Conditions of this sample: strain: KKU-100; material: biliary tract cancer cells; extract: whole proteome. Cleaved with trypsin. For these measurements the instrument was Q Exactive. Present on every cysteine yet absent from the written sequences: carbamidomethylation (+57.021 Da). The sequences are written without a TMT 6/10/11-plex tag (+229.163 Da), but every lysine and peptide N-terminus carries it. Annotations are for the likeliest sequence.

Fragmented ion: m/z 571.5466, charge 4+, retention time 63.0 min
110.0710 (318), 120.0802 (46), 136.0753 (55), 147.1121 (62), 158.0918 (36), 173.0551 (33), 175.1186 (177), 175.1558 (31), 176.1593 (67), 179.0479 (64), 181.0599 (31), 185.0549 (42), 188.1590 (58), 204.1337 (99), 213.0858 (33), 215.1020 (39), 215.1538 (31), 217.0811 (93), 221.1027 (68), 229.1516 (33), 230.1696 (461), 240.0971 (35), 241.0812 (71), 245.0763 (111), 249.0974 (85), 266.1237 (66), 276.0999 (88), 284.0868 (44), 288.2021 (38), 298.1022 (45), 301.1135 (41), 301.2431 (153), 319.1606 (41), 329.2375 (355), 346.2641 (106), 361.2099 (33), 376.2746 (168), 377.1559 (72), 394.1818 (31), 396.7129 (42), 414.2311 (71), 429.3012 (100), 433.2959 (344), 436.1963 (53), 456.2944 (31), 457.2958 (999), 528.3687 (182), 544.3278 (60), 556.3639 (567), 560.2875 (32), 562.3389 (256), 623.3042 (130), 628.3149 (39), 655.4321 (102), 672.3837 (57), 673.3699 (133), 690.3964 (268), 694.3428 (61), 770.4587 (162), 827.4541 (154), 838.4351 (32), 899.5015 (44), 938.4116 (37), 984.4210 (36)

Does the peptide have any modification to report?
No, nothing to report.

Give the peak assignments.
110.0710 -> Imm-H, 173.0551 -> internal GD, 215.1020 -> internal VD, 217.0811 -> internal DE-CO, 230.1696 -> cleaved tag, 245.0763 -> internal DE, 266.1237 -> internal QH, 301.1135 -> internal GDQ, 301.2431 -> a1, 329.2375 -> b1, 376.2746 -> y1, 394.1818 -> internal QQH, 414.2311 -> y5²⁺, 429.3012 -> a2, 433.2959 -> y2, 457.2958 -> b2, 528.3687 -> a3, 544.3278 -> y3-H2O, 556.3639 -> b3, 562.3389 -> y3, 628.3149 -> y9²⁺, 655.4321 -> b4, 672.3837 -> y4-H2O, 673.3699 -> y4-NH3, 690.3964 -> y4, 770.4587 -> b5, 827.4541 -> y5, 899.5015 -> b6

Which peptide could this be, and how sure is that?
VQVVDEEGDQQHQEGK
Chance of being right: 99%

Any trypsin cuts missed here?
None.

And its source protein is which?
Transcription factor Sp3 (SP3, Q02447), residues 578 to 593.